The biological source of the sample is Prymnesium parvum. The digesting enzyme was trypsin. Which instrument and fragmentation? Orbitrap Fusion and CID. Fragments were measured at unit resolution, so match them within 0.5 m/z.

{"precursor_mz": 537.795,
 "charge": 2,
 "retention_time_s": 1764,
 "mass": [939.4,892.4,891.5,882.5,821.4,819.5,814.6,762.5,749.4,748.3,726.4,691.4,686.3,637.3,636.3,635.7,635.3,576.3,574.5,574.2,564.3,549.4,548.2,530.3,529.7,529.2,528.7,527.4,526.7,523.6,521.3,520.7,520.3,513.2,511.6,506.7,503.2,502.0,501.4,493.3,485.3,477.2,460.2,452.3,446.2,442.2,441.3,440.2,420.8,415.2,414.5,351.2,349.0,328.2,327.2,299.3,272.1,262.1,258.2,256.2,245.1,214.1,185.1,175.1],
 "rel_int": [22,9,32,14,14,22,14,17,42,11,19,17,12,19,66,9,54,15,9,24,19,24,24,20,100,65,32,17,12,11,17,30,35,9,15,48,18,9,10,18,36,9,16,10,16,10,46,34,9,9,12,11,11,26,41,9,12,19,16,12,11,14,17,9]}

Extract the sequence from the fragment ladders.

The precursor m/z of 537.795 at charge 2+ translates to a neutral mass of 1073.575 Da.

With water plus a proton (19.018) as the starting point, the y ladder from the C-terminus reads:
y1 175.1: +156.1 = R
y2 262.1: +87.0 = S
y3 349.0: +86.9 = S
y4 477.2: +128.2 = K/Q
y5 548.2: +71.0 = A
y6 635.3: +87.1 = S
y7 748.3: +113.0 = L/I
y8 819.5: +71.2 = A
Spacing between the final y ion and MH+: 255.1 = perhaps R + V (order unknown)

b-ion ladder, read starting at the N-terminus, from a single proton (1.007):
b2 185.1: +184.1 = perhaps A + L/I, or P + S (order unknown)
b3 256.2: +71.1 = A
b4 327.2: +71.0 = A
b5 440.2: +113.0 = L/I
b6 527.4: +87.2 = S
b8 726.4: +199.0 = perhaps A + K/Q (order unknown)
Between the last b ion and the whole peptide (MH+ - H2O): 330.2 = a gap (residues unknown)

The steps fix [184.1 Da]AALSA(K/Q)SSR, where a mass stands for residues that they leave open. Each L may be isoleucine.

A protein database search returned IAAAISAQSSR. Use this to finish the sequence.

Gap 184.1 -> IA (184.121)
Whole peptide: calculated 1073.583 Da, measured 1073.575.

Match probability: 99%
Peaks accounted for:
175.1,y(1)+
262.1,y(2)+
349.0,y(3)+
477.2,y(4)+
548.2,y(5)+
635.3,y(6)+
748.3,y(7)+
819.5,y(8)+
185.1,b(2)+
256.2,b(3)+
327.2,b(4)+
440.2,b(5)+
527.4,b(6)+
726.4,b(8)+
245.1,y(2)-NH3+
460.2,y(4)-NH3+
882.5,b(10)-H2O+
299.3,a(4)+
528.7,precursor-H2O++